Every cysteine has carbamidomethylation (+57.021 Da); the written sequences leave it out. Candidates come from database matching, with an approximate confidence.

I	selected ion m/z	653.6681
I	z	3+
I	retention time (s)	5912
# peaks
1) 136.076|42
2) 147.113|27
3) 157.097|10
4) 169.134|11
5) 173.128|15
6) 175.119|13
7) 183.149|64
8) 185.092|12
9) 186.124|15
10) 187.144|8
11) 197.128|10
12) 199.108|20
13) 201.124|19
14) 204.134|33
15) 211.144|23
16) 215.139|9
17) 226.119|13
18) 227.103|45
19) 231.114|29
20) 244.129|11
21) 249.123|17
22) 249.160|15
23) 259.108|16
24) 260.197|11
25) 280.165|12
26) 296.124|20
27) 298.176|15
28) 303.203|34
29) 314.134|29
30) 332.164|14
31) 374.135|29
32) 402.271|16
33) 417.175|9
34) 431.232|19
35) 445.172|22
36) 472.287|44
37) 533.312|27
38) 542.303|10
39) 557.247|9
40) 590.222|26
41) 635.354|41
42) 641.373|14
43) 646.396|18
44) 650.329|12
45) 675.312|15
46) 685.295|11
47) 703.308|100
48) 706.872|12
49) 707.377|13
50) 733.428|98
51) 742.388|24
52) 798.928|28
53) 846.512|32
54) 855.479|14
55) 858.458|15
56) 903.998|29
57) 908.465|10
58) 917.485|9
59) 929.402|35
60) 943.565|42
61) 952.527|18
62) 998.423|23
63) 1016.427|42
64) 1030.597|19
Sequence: KDGCELPESPISIMVVGK
Confidence in the match: 0.99
Chemical formula: C84H143N21O28S2 | Monoisotopic mass: 1957.9853 Da | Precursor error: -1.4 ppm | Intensity explained: 70% | Backbone bonds with an ion: 13 of 17 | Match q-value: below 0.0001 | Taxon: Nematostella vectensis | Neutral mass: 1957.982 Da | Order not shown by the fragments: K1-D2, G3-E5, P7-E8
Fragment assignments: b6 703.31 | y7 733.43 | internal LP-28 183.15 | b2-17 227.10 | y9^2 472.29 | y9 943.57 | b9 1016.43 | b8 929.40 | y3 303.20 | y2 204.13 | y8 846.51 | internal MV 231.11 | internal PES 314.13 | y1 147.11 | y5 533.31 | b5 590.22 | internal LP 211.14 | b9-18 998.42 | internal PES-18 296.12 | internal SIMV 431.23 | internal IS 201.12 | y10 1030.60 | y6 646.40 | y4 402.27 | y2-18 186.12 | internal SPI 298.18 | internal IS-28 173.13 | a6 675.31 | internal SIM 332.16 | internal PISIMV 641.37 | b2-18 226.12 | internal SPI-18 280.17 | internal SP 185.09 | b2 244.13 | b6-18 685.30 | internal PISIM 542.30 | internal VG 157.10 | b10^2 557.25

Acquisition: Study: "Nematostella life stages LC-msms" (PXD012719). organism=Nematostella vectensis. Protein digestion was performed with trypsin. Acquisition: HCD on Q Exactive.